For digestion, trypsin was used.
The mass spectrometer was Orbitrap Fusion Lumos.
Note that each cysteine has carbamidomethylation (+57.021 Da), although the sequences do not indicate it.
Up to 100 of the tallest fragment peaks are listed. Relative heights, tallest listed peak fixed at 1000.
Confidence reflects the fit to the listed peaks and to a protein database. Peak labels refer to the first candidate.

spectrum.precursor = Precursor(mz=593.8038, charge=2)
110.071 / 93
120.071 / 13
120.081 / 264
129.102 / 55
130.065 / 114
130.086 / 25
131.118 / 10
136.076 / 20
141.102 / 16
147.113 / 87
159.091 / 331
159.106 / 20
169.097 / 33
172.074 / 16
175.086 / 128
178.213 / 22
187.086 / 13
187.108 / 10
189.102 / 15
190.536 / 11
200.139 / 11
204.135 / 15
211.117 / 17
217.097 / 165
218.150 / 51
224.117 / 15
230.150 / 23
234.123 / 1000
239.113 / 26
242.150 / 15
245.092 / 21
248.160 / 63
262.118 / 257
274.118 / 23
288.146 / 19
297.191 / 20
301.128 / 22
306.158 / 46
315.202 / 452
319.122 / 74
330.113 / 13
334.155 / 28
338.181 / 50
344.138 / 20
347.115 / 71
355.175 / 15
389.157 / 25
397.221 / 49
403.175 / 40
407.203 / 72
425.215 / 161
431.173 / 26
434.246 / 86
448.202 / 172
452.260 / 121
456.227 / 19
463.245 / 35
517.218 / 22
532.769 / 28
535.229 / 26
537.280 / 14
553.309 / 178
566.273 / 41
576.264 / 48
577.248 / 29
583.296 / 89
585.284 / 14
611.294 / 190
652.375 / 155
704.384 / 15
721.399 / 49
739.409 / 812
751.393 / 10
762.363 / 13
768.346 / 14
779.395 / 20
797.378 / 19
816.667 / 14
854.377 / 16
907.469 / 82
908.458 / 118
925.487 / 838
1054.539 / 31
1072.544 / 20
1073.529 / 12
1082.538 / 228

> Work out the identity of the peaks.
imm H	110.071
imm F	120.081
y1-H2O	129.102
y1-NH3	130.086
int PA-CO	141.102
y1	147.113
imm W	159.091
int PA	169.097
int SV	187.108
y2-H2O	200.139
int TH-CO	211.117
y2	218.150
a2	234.123
int TH	239.113
b2-NH3	245.092
b2	262.118
int WS	274.118
y3-H2O	297.191
int HPA	306.158
y3	315.202
int FW	334.155
int VTH	338.181
int THPA	407.203
int SVTH	425.215
b3-NH3	431.173
y4	452.260
y8++	463.245
b4-H2O	517.218
b4	535.229
y5	553.309
precursor-NH3++	585.284
y6	652.375
y7-H2O	721.399
y7	739.409
y8-H2O	907.469
y8-NH3	908.458
y8	925.487
y9-H2O	1054.539

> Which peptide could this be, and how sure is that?
NFWSVTHPAK (prob. 0.99)